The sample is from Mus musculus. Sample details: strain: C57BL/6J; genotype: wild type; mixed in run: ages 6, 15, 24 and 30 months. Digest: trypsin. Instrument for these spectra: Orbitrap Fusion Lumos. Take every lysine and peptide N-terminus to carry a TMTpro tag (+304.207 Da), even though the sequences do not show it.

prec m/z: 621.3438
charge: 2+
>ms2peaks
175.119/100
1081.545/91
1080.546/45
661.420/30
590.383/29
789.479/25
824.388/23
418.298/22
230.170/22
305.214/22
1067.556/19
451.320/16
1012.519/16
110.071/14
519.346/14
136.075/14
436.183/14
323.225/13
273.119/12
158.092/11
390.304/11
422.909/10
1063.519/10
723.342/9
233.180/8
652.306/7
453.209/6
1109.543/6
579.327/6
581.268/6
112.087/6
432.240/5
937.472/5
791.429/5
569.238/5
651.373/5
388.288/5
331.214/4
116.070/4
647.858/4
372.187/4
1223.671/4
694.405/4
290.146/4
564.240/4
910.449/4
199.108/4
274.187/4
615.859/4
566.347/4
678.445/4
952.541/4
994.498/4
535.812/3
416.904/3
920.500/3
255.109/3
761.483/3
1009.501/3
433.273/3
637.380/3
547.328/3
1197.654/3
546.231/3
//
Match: LTAAQYDR
ID confidence: 99%
Modified residues: only the fixed ones | Formula: C48[13C]7H89N13[15N]2O17 | Calculated mass: 1240.6736 Da | Mass error: -0.5 ppm | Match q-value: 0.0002 | Protein: Periplakin (Ppl, Q9R269) | Taxon: Mus musculus | Neutral mass: 1240.673 Da | Order taken from the database: none
Ion assignments:
* 175.119 = y(1) +R
* 290.146 = y(2) +D
* 453.209 = y(3) +Y
* 581.268 = y(4) +Q
* 652.306 = y(5) +A
* 723.342 = y(6) +A
* 824.388 = y(7) +T
* 418.298 = b(1) +L
* 519.346 = b(2) +T
* 590.383 = b(3) +A
* 661.420 = b(4) +A
* 789.479 = b(5) +Q
* 952.541 = b(6) +Y
* 158.092 = y(1)-17
* 273.119 = y(2)-17
* 436.183 = y(3)-17
* 564.240 = y(4)-17
* 390.304 = a(1)
* 761.483 = a(5)
* 372.187 = int. TAAQ
* 112.087 = immonium R-17
* 136.075 = immonium Y
* 305.214 = cleaved tag